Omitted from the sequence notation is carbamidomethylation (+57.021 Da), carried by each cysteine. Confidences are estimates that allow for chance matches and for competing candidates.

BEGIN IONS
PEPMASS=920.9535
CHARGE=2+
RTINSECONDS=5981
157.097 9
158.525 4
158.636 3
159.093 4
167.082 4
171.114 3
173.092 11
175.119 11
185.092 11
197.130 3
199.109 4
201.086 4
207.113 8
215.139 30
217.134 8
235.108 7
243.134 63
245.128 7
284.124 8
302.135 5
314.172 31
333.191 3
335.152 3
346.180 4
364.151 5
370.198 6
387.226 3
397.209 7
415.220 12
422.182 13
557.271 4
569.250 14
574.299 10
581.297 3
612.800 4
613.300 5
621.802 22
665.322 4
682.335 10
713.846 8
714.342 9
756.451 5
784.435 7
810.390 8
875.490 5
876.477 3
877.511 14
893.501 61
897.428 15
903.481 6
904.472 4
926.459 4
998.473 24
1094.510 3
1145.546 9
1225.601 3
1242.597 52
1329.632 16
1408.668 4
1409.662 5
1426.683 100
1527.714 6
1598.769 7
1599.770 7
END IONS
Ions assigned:
y12: 1426.683
b2: 243.134
y10: 1242.597
b3: 314.172
a2: 215.139
y8: 998.473
y10++: 621.802
y11: 1329.632
y7: 897.428
y4: 569.250
y3: 422.182
b4: 415.220
PS internal: 185.092
AT internal: 173.092
y1: 175.119
y5: 682.335
y9: 1145.546
y12++ iso1: 714.342
PS-CO internal: 157.097
y12++: 713.846
PF-CO internal: 217.134
EAT-H2O internal: 284.124
y6: 810.390
FS-CO internal: 207.113
b4-H2O: 397.209
y14 iso1: 1599.770
FS internal: 235.108
y14: 1598.769
PF internal: 245.128
y13: 1527.714
EAT internal: 302.135
y10-H2O++ iso1: 613.300
y12-NH3: 1409.662
PFT internal: 346.180
EA internal: 201.086
y11++: 665.322
b9-H2O: 926.459
y12-H2O: 1408.668
PS-H2O internal: 167.082
TP internal: 199.109
y10-H2O++: 612.800
TP-CO internal: 171.114
a4: 387.226
b6-H2O: 581.297
y2: 335.152
Suggested sequence: IEATPSPFTSQLFSCR, 99%
PTMs: only the fixed ones; Formula: C81H125N21O26S; Calculated monoisotopic mass: 1839.8825 Da; Intensity explained: 80%; Bonds covered: 14 of 15; Organism: Bombyx mori; Measured neutral mass: 1839.892 Da

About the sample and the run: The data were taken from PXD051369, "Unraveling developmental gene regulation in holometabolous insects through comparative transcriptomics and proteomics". Organism of origin: Bombyx mori. Cryo-milled whole animals lysed in LDS/DTT, short NuPAGE gel run, in-gel trypsin digestion, C18 StageTips; 50 cm C18 nanoLC, Orbitrap Exploris 480, positive mode, top-20 DDA; MaxQuant LFQ. Recorded for this sample: material: whole animal; time: egg, freshly laid (white); stage: egg. The peptides come from proteins digested with trypsin. Spectra from Orbitrap Exploris 480, fragmentation method HCD.